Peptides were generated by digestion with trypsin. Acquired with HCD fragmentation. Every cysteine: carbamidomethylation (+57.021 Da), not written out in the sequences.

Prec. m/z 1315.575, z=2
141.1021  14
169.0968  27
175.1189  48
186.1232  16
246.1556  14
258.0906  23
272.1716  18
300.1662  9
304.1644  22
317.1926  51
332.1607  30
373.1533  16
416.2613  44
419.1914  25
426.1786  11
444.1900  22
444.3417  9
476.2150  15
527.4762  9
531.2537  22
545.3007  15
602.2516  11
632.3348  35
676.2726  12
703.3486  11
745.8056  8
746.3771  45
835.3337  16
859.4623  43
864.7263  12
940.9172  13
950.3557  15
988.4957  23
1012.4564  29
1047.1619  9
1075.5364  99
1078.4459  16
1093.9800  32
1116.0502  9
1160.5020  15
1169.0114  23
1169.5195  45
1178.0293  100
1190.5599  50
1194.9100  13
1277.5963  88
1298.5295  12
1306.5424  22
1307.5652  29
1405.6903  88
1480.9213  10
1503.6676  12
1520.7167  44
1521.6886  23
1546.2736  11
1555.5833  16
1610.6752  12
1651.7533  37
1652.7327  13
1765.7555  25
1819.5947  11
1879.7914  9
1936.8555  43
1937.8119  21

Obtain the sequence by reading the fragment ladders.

The precursor sits at m/z 1315.575 with charge 2+, so the neutral mass is 2629.135 Da.

The y series goes from the C-terminus, and its starting value is water plus a proton (19.018):
y1 175.1189: +156.1011 = R
y2 246.1556: +71.0367 = A
y3 317.1926: +71.0370 = A
y4 416.2613: +99.0687 = V
y5 545.3007: +129.0394 = E
y6 632.3348: +87.0341 = S
y7 746.3771: +114.0423 = N
y8 859.4623: +113.0852 = L/I
y9 988.4957: +129.0334 = E
y10 1075.5364: +87.0407 = S
y11 1190.5599: +115.0235 = D
y12 1277.5963: +87.0364 = S
y13 1405.6903: +128.0940 = K
y14 1520.7167: +115.0264 = D
y15 1651.7533: +131.0366 = M
y? 1936.8555: +285.1022 = a gap of unknown composition
Subtracting the last y ion from MH+: 693.29 = a gap of unknown composition

We read the b series from the N-terminus, starting from a proton (1.007):
b? 373.1533: +372.1460 = a mass that would fit W + W
b? 444.1900: +71.0367 = A

From b 444.1900, y 1936.8555 and the neutral mass: 250.10 = a mass that would fit S + Y

Partial sequence: {372.1460}A{250.10}{285.1022}MDKSDSELNSEVAAR. Each L may be isoleucine.

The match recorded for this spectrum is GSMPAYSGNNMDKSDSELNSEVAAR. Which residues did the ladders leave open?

372.1460 Da is GSMP, whose residues add up to 372.147.
250.10 Da is YS, whose residues add up to 250.095.
285.1022 Da is GNN, whose residues add up to 285.107.
The whole peptide comes to 2629.138 Da, against 2629.135 measured.

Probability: 99%
Fragment ions:
ion	m/z
y(1)	175.1189
y(2)	246.1556
y(3)	317.1926
y(4)	416.2613
y(5)	545.3007
y(6)	632.3348
y(7)	746.3771
y(8)	859.4623
y(9)	988.4957
y(10)	1075.5364
y(11)	1190.5599
y(12)	1277.5963
y(13)	1405.6903
y(13)++	703.3486
y(14)	1520.7167
y(15)	1651.7533
y(18)	1936.8555
y(19)++	1012.4564
y(20)++	1093.9800
y(22)++	1178.0293
b(4)	373.1533
b(5)	444.1900
y(3)-NH3	300.1662
y(22)-H2O++	1169.0114
y(22)-NH3++	1169.5195
b(3)-H2O	258.0906
b(5)-H2O	426.1786
b(7)-H2O	676.2726
internal-PA-CO	141.1021
internal-PA	169.0968
internal-PAY	332.1607
internal-PAYS	419.1914
internal-PAYSG	476.2150